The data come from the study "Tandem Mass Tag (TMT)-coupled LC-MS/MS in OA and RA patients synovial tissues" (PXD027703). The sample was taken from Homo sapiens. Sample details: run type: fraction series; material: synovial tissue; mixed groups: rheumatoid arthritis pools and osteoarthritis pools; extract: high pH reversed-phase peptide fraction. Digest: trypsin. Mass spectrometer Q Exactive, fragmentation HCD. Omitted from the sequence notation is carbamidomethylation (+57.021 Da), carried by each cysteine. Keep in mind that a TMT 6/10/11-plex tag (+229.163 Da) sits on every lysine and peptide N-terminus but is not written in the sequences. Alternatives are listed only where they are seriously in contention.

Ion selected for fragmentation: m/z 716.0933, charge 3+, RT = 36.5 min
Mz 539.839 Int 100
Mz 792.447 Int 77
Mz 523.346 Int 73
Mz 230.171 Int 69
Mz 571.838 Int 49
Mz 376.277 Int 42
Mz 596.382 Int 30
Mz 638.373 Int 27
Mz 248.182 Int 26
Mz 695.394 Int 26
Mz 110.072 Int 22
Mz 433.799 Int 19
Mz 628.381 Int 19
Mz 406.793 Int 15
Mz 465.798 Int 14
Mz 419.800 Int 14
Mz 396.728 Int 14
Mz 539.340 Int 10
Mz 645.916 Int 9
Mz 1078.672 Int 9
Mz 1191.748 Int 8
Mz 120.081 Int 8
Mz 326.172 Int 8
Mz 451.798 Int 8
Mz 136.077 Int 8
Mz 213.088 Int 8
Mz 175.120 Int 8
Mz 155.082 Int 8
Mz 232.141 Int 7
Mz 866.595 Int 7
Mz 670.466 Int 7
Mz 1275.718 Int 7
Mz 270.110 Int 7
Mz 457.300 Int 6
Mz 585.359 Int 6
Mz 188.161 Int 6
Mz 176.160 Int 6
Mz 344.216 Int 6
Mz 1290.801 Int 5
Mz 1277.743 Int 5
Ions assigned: 376.277 is y1; 523.346 is y2; 638.373 is y3; 695.394 is y4; 792.447 is y5; 396.728 is y5(2+); 465.798 is b4(2+); 571.838 is b6(2+); 628.381 is b7(2+); 670.466 is b2-64; 866.595 is b4-64; 1078.672 is b6-64; 1191.748 is b7-64; 155.082 is int PG; 213.088 is int PD; 270.110 is int PGN[Deamidated]; 326.172 is int PDL; 120.081 is Imm-F; 230.171 is tag ion
Potential peptides: {"M[Oxidation]KPVPDLVPGN[Deamidated]FK": "fairly confident, 90%", "MKP[Oxidation]VPDLVPGN[Deamidated]FK": "doubtful, 10%"}
Positional isomers that this scan does not fully resolve.
Mods: oxidation on M1 and deamidation on N11
Monoisotopic mass: 2145.2476 Da
Mass error: +4.9 ppm
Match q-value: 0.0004
Source protein: Fibrinogen alpha chain (FGA, P02671)
Order taken from the database: M1-V4, P5-D6